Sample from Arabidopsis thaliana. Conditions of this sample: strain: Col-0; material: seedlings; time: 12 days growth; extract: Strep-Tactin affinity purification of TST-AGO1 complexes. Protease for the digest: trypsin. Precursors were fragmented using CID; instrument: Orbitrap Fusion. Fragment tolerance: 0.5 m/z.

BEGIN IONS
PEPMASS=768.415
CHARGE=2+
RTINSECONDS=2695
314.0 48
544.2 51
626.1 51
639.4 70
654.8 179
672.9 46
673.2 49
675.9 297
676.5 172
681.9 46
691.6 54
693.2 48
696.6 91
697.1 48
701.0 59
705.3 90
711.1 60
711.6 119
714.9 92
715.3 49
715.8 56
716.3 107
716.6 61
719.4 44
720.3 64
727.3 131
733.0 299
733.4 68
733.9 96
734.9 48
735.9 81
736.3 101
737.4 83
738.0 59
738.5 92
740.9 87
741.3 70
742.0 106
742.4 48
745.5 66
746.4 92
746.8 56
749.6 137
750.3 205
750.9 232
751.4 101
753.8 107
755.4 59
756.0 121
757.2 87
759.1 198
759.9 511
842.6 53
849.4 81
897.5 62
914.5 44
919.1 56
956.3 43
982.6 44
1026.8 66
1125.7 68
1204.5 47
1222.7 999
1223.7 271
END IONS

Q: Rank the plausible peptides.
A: NAKPVEGIFFGTQK (prob. 99%)

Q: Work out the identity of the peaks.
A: 1222.7: y11+; 675.9: y12++; 1223.7: y11+ isotope; 727.3: y6+; 711.6: y13++; 696.6: b7+; 639.4: b6+; 1125.7: y10+; 897.5: y8+; 314.0: b3+; 1204.5: y11-H2O+; 956.3: b9+

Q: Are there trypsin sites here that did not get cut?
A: None.

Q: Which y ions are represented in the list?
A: y6, y8, y10, y11, y12 and y13.